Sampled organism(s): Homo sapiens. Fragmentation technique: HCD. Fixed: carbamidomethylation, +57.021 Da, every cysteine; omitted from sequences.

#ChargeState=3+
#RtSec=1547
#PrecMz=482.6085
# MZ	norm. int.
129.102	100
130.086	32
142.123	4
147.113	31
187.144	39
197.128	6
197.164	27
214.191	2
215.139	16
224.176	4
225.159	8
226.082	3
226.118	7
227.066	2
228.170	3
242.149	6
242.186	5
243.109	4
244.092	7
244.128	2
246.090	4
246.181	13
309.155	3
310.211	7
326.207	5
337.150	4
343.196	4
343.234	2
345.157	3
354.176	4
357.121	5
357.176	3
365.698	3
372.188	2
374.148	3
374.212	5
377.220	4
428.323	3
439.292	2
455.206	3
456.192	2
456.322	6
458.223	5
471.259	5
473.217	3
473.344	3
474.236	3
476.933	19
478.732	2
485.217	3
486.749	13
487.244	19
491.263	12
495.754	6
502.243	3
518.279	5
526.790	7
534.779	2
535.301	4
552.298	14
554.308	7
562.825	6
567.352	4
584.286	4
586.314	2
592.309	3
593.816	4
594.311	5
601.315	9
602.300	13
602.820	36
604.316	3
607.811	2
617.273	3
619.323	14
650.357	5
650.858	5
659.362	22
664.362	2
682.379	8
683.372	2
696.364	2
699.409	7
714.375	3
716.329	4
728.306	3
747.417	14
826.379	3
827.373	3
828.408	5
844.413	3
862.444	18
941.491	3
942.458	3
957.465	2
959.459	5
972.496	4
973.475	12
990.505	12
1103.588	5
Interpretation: KITLQDKQNMVK
ID confidence: high
Modified residues: none | Chemical formula: C62H112N18O19S | Monoisotopic mass: 1444.8072 Da | Precursor mass error: -2.4 ppm | Observed mass: 1444.804 Da | Residues the ladder does not order: none
Interpreted peaks: y1-H2O (129.10) | y1-NH3 (130.09) | y1 (147.11) | int IT-CO (187.14) | int IT-H2O (197.13) | a2 (214.19) | int IT (215.14) | b2-H2O (224.18) | b2-NH3 (225.16) | y2-H2O (228.17) | int LQ (242.15) | b2 (242.19) | int QN (243.11) | int QD (244.09) | int DK (244.13) | int NM (246.09) | y2 (246.18) | b3-NH3 (326.21) | int TLQ (343.20) | b3 (343.23) | int NMV (345.16) | int LQD (357.18) | y6-NH3²⁺ (365.70) | int QDK (372.19) | int QNM (374.15) | y6²⁺ (374.21) | y3 (377.22) | a4 (428.32) | b4-NH3 (439.29) | b4 (456.32) | int TLQD (458.22) | int QNMV (473.22) | y4-NH3 (474.24) | parent-NH3³⁺ (476.93) | y8-H2O²⁺ (486.75) | y8-NH3²⁺ (487.24) | y4 (491.26) | y8²⁺ (495.75) | int KQNM (502.24) | b9-NH3²⁺ (526.79) | b9²⁺ (535.30) | y9²⁺ (552.30) | b5-NH3 (567.35) | b10-NH3²⁺ (592.31) | y10-H2O²⁺ (593.82) | y10-NH3²⁺ (594.31) | y5-NH3 (602.30) | y10²⁺ (602.82) | y5 (619.32) | b11²⁺ (650.36) | b11²⁺+i (650.86) | y11²⁺ (659.36) | b6-NH3 (682.38) | b6 (699.41) | y6 (747.42) | y7 (862.44) | y8-H2O (972.50) | y8-NH3 (973.48) | y8 (990.51) | y9 (1103.59)